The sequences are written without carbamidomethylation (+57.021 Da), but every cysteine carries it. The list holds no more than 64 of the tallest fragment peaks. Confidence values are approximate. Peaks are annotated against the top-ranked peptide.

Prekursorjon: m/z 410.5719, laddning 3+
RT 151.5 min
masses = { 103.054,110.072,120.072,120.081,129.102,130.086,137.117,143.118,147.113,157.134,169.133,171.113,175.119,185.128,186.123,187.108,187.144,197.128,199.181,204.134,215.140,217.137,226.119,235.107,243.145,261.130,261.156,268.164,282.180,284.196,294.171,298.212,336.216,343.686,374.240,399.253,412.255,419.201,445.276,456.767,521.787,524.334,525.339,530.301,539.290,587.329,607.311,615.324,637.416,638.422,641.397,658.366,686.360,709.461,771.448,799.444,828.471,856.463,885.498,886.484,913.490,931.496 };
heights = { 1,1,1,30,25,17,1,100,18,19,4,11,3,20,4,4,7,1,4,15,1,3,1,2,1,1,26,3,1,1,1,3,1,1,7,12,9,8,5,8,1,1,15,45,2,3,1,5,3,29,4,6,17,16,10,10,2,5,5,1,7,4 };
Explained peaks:
120.08 immonium F
129.10 y1-18
130.09 y1-17
143.12 a2
147.11 y1
157.13 int. AI-28
169.13 int. PV-28
171.11 b2
185.13 int. AI
186.12 y2-18
187.11 y2-17
197.13 int. PV
204.13 y2
243.15 y3-18
261.16 y3
268.16 int. PVA
284.20 int. VAI
343.69 b6^2
374.24 y4
399.25 y8^2
419.20 int. FDR
445.28 y5
456.77 y9^2
521.79 y10-17^2
530.30 y10^2
641.40 y7
658.37 a6
686.36 b6
828.47 a8
856.46 b8
Candidate sequences:
#1 GIFDRPVAIGGK (very strong)
Formula: C56H92N16O15; Precursor error: +0.9 ppm; Intensity explained: 73%; Protein match: Dihydrolipoyllysine-residue succinyltransferase component of 2-oxoglutarate dehydrogenase complex, mitochondrial (DLST, P36957); Location: 398-409; Organism: Homo sapiens

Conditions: Species of origin: Homo sapiens. Sample conditions: material: formalin-fixed paraffin-embedded tumor tissue; clinical group: diffuse large B-cell lymphoma; mixed: patient tumor and super-SILAC cell line standard; extract: tryptic peptides, strong anion exchange fractionation. Dissociation method: HCD.